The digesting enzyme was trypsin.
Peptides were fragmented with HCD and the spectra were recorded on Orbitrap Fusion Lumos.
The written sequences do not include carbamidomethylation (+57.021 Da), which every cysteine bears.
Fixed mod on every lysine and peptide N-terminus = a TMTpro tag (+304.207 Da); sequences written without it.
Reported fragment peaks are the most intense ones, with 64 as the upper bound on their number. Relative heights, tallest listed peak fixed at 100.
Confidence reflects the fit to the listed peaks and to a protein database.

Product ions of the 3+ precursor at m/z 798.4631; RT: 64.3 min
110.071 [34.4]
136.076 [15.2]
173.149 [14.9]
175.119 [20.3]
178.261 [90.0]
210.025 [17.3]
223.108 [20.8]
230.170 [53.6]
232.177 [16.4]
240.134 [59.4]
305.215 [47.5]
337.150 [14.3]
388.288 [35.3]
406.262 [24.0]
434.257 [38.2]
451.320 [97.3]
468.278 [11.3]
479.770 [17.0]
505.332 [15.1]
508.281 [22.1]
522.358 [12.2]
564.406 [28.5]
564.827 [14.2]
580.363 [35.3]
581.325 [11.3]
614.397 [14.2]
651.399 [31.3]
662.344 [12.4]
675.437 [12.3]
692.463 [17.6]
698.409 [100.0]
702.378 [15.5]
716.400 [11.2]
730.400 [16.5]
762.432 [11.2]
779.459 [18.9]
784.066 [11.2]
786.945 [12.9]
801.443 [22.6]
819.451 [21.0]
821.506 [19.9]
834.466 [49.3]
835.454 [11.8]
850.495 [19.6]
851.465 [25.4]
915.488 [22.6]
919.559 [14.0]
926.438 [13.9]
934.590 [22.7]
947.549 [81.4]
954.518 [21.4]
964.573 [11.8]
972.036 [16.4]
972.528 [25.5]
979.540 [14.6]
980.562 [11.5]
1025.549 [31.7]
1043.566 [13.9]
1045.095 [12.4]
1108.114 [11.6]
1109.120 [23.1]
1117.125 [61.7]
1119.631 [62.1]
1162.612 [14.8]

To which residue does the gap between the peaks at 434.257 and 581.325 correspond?
The residue mass of phenylalanine (F) is 147.068, which matches the gap of 147.068.

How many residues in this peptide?
12 residues long.

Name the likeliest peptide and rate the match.
* EFTDETKLEQLK, 0.99

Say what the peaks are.
451.32 y1
305.22 whole tag
434.26 b1
564.41 y2
851.47 b9 2+
406.26 a1
934.59 y5
915.49 b10 2+
821.51 y4
692.46 y3
730.40 b7 2+
972.04 b11 2+
926.44 b5
786.95 b8 2+
675.44 y3-NH3
980.56 y11 2+
581.33 b2

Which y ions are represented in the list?
y1, y2, y3, y4, y5 and y11.

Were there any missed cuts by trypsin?
1 found, after K7.